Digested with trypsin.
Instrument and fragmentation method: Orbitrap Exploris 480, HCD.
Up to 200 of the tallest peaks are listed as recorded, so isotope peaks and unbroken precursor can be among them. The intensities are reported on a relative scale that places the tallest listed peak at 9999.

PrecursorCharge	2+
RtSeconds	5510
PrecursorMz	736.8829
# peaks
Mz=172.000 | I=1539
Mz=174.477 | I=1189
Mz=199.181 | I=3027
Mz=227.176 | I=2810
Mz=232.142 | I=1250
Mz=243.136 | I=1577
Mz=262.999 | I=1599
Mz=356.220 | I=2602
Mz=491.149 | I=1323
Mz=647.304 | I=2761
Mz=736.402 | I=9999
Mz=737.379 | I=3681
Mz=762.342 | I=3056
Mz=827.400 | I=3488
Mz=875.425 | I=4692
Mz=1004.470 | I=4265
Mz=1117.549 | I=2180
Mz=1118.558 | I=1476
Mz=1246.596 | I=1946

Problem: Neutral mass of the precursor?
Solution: 1471.751 Da, found by subtracting 1.00728 from the m/z and multiplying the difference by 2.

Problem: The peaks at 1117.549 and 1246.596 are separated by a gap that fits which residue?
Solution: The gap is 129.047, which matches glutamate (E), residue mass 129.043.

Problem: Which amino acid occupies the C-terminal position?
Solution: Arginine, symbol R.

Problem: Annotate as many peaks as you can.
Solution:
mz,ion
875.43,y9
1004.47,y10
762.34,y8
199.18,a2
227.18,b2
356.22,b3
1117.55,y11
1246.60,y12
243.14,int LE
1118.56,y11 M+1
232.14,y2

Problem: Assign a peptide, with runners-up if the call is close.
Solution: LLELELDEAGSAGR
Probability: 0.99

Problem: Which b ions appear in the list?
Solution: b2 and b3.

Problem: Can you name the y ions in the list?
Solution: y2, y8, y9, y10, y11 and y12.